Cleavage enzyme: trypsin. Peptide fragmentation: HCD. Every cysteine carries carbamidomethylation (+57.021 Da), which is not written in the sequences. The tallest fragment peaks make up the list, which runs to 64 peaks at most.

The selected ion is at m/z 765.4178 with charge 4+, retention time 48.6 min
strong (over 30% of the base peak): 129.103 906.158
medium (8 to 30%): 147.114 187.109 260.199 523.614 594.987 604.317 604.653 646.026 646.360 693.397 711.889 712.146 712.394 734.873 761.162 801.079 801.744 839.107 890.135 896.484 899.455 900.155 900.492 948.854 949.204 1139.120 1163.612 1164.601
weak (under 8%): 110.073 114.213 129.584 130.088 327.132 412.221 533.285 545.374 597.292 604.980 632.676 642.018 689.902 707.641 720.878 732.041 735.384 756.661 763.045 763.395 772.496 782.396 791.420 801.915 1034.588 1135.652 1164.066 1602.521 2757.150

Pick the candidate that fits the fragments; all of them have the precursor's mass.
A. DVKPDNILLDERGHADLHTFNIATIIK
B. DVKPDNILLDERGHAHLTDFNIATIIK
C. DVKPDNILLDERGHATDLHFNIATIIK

The answer is B, DVKPDNILLDERGHAHLTDFNIATIIK. Per candidate, the matched b and y ions number 13 for A, 17 for B and 13 for C.

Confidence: high, 99%
Identified fragments: 110.073 = H immonium, 129.103 = y1-18, 130.088 = y1-17, 147.114 = y1, 187.109 = a2, 260.199 = y2, 327.132 = int PDN, 545.374 = y5, 604.317 = b16^3+, 604.653 = b16^3+ isotope, 642.018 = b17^3+, 646.026 = y17^3+, 646.360 = y17^3+ isotope, 693.397 = y12^2+, 711.889 = y25^4+, 712.146 = y25^4+ isotope, 712.394 = y25^4+ 2nd isotope, 761.162 = prec-17^4+, 763.045 = b20^3+, 772.496 = y7, 782.396 = b7, 801.079 = b21^3+, 801.915 = b14^2+, 906.158 = y24^3+, 948.854 = y25^3+, 1034.588 = y9, 1135.652 = y10, 1139.120 = y20^2+